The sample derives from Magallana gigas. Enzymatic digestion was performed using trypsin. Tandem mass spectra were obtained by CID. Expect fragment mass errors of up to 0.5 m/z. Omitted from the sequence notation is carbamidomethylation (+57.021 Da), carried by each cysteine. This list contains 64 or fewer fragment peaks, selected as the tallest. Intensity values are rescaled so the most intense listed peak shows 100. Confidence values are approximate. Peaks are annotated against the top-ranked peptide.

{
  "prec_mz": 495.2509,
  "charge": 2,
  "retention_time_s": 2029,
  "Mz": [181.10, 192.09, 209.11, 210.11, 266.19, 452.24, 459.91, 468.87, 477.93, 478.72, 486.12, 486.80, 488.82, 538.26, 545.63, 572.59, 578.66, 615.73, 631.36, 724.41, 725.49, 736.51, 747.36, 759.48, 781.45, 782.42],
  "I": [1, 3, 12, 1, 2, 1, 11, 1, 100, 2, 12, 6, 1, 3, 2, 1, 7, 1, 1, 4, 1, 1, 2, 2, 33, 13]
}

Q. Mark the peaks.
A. {"181.10": "a2", "192.09": "b2-NH3", "209.11": "b2", "266.19": "b3", "452.24": "b4", "459.91": "y7²⁺", "486.12": "precursor-H2O²⁺", "538.26": "y4", "724.41": "y5", "725.49": "y5+i", "781.45": "y6", "782.42": "y6+i"}

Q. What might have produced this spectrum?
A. AHGWTYVR (very strong, 99%)

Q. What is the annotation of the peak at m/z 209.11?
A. What appears at m/z 209.11 is b2, namely the first 2 residues (AH), charge 1+.

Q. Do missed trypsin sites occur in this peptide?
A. No missed cleavages.

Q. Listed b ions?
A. b2, b3 and b4.

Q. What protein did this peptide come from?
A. pyruvate dehydrogenase (acetyl-transferring) (CGI_10004181, K1QI11), residues 119 to 126 (shared; other genes: 5).